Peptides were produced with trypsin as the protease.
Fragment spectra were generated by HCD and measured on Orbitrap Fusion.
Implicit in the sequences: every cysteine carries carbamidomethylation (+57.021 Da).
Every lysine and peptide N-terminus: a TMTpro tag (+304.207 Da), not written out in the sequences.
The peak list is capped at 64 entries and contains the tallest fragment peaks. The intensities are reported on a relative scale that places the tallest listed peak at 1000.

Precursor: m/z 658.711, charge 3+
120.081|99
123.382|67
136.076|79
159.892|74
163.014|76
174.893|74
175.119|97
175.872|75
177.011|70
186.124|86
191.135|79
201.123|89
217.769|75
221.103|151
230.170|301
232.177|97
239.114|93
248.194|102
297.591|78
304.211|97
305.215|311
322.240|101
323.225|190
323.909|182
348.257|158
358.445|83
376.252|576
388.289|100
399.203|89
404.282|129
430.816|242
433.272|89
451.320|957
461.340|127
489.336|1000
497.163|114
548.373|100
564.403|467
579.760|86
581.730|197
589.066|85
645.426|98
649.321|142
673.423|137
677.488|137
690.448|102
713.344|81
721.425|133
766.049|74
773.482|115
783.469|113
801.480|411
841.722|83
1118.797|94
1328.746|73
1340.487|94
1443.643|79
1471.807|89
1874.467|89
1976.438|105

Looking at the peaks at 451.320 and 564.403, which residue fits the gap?
The distance between the peaks is 113.083, which fits the residue mass of leucine or isoleucine (L/I), 113.084.

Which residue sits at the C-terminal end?
Lysine, symbol K.

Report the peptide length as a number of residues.
12 residues.

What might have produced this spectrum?
- ALPSQHEDDILK (prob. 0.99)

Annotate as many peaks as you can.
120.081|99 unknown
123.382|67 unknown
136.076|79 unknown
159.892|74 unknown
163.014|76 unknown
174.893|74 unknown
175.119|97 unknown
175.872|75 unknown
177.011|70 unknown
186.124|86 unknown
191.135|79 unknown
201.123|89 unknown
217.769|75 unknown
221.103|151 unknown
230.170|301 unknown
232.177|97 unknown
239.114|93 unknown
248.194|102 unknown
297.591|78 unknown
304.211|97 unknown
305.215|311 intact tag
322.240|101 unknown
323.225|190 unknown
323.909|182 unknown
348.257|158 a1
358.445|83 unknown
376.252|576 b1
388.289|100 unknown
399.203|89 unknown
404.282|129 unknown
430.816|242 unknown
433.272|89 unknown
451.320|957 y1
461.340|127 a2
489.336|1000 b2
497.163|114 internal HEDD
548.373|100 unknown
564.403|467 y2
579.760|86 unknown
581.730|197 unknown
589.066|85 unknown
645.426|98 a4
649.321|142 b9++
673.423|137 b4
677.488|137 y3
690.448|102 unknown
713.344|81 unknown
721.425|133 unknown
766.049|74 unknown
773.482|115 a5
783.469|113 b5-H2O
801.480|411 b5
841.722|83 unknown
1118.797|94 unknown
1328.746|73 unknown
1340.487|94 unknown
1443.643|79 unknown
1471.807|89 unknown
1874.467|89 unknown
1976.438|105 unknown